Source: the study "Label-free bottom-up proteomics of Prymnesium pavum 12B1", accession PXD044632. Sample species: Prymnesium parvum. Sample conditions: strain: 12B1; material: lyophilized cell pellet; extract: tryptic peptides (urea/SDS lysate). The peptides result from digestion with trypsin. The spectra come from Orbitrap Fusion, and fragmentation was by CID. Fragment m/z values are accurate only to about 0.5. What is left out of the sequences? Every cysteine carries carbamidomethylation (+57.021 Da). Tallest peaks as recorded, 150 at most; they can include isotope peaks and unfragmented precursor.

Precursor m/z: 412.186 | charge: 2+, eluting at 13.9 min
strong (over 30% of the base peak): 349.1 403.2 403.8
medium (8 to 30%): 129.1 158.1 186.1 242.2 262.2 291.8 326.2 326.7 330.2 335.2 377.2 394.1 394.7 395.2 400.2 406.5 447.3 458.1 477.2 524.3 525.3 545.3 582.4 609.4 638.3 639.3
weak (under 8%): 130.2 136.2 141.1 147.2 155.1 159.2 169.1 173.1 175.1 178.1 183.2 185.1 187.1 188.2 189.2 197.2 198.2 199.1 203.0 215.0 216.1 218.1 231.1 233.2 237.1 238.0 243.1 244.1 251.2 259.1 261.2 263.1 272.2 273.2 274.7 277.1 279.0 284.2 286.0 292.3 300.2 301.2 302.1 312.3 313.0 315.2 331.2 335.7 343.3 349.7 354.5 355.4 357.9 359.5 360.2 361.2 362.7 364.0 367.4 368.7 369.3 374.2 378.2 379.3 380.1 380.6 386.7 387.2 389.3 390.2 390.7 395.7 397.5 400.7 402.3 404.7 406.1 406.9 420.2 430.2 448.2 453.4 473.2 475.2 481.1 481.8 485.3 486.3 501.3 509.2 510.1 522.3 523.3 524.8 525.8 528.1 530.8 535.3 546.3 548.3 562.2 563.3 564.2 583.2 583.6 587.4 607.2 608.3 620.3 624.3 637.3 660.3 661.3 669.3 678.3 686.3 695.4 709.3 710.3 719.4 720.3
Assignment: NANFDSR
Confidence: confident
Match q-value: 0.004
Organism: Prymnesium parvum
Neutral mass: 822.357 Da
Fragment ions: y1 175.1 | y2 262.2 | y3 377.2 | y4 524.3 | y5 638.3 | b2 186.1 | b3 300.2 | b4 447.3 | b5 562.2 | y3-NH3 360.2 | b2-NH3 169.1 | b4-NH3 430.2 | b5-NH3 545.3 | a3 272.2 | a2 or y1-NH3 158.1 | precursor-H2O++ 403.2 | y3-NH3 iso1 361.2 | y3 iso1 378.2 | b5 iso1 563.3 | y5 iso1 639.3